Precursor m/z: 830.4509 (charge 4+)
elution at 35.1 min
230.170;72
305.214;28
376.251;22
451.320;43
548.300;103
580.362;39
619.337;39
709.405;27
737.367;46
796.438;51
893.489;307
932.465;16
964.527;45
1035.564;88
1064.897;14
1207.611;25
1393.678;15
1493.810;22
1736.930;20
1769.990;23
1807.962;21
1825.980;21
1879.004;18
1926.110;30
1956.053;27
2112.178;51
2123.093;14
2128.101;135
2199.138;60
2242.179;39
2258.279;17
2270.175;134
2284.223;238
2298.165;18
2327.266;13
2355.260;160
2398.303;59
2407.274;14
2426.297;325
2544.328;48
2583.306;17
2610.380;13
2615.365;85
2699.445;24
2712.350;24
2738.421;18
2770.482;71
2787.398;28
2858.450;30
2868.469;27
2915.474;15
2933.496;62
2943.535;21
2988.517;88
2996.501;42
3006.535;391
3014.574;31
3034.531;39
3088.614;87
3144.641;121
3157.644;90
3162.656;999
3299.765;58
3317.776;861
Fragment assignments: [(451.320, "y(1) +K[TMTpro]"), (580.362, "y(2) +E"), (709.405, "y(3) +E"), (796.438, "y(4) +S"), (893.489, "y(5) +P"), (964.527, "y(6) +A"), (1035.564, "y(7) +A"), (1207.611, "y(9) +GD"), (1393.678, "y(11) +GE"), (1825.980, "y(12) +K[TMTpro]"), (2258.279, "y(13) +K[TMTpro]"), (2943.535, "y(20)"), (376.251, "b(1) +[TMTpro]-A"), (548.300, "b(3) +GD"), (619.337, "b(4) +A"), (932.465, "b(7) +PSE"), (1493.810, "b(9) +EK[TMTpro]"), (1926.110, "b(10) +K[TMTpro]"), (2112.178, "b(12) +GE"), (2284.223, "b(14) +GD"), (2355.260, "b(15) +A"), (2426.297, "b(16) +A"), (2610.380, "b(18) +PS"), (2868.469, "b(20) +EE"), (1807.962, "y(12)-H2O"), (2327.266, "a(15)"), (2398.303, "a(16)"), (305.214, "whole tag")]
Plausible peptides:
- [TMTpro]-AGDAPSEEK[TMTpro]K[TMTpro]GEGDAAPSEEK[TMTpro] [0.99]
PTMs: a TMTpro tag on the N-terminus, a TMTpro tag on K9, a TMTpro tag on K10 and a TMTpro tag on K21 | Molecular formula: C117[13C]28H236N28[15N]8O50 | Precursor mass error: +0.4 ppm | Backbone bonds with an ion: 15 of 20 | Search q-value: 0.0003 | Taxon: Rattus norvegicus | Precursor neutral mass: 3317.774 Da | Residues the ladder does not order: G2-D3, P5-E7, G11-E12, G13-D14

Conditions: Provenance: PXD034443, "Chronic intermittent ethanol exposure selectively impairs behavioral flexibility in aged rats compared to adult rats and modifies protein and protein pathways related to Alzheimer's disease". Sample source (organism): Rattus norvegicus. Sample conditions: material: hippocampus; time: young adult (8 weeks old at start); tmt mix: ethanol gavage and water gavage rats; fraction: 15. Enzyme: trypsin. Recorded on Q Exactive HF.